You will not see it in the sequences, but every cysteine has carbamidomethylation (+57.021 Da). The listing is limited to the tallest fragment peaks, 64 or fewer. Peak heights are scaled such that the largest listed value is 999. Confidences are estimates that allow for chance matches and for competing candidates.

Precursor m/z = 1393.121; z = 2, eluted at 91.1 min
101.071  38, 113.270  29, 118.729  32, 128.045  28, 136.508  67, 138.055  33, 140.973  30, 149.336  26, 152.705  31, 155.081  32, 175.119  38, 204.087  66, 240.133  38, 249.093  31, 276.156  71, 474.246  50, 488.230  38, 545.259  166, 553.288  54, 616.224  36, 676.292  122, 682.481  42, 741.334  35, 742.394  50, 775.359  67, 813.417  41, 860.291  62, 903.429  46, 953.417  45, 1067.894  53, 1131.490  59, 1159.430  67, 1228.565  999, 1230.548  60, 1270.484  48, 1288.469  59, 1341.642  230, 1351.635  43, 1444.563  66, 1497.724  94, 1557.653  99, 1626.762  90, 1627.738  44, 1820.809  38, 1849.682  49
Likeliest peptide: WGDAADEDEGIEGVLPPMQVMGPDEK
Confidence: 90%
Modified residues: none
Molecular formula: C119H181N29O44S2
Bond coverage: 13 of 25
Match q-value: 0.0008
Protein match: Eukaryotic translation initiation factor 3 subunit G (AXG93_131s1360, A0A176W2J8)
Position in protein: 6-31
Precursor neutral mass: 2784.227 Da
Ion assignments: Q immonium at 101.071 | int. GP at 155.081 | y2 at 276.156 | y4 at 488.230 | y5 at 545.259 | b6 at 616.224 | y6 at 676.292 | y7 at 775.359 | b8 at 860.291 | y8 at 903.429 | y10 at 1131.490 | b11 at 1159.430 | y11 at 1228.565 | b12-H2O at 1270.484 | b12 at 1288.469 | y12 at 1341.642 | b14 at 1444.563 | y14 at 1497.724 | b15 at 1557.653 | y15 at 1626.762

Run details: The origin of the sample is Marchantia polymorpha. Conditions of this sample: run type: fraction series; material: thallus with rhizoids; pooled conditions: Tak-1, Tak-2, Mpfer-1, Mpmri-1; extract: strong cation exchange fractionation; fraction: SCX fraction 5. Digestion: trypsin. The measurements used Q Exactive Plus as the mass spectrometer and HCD for fragmentation.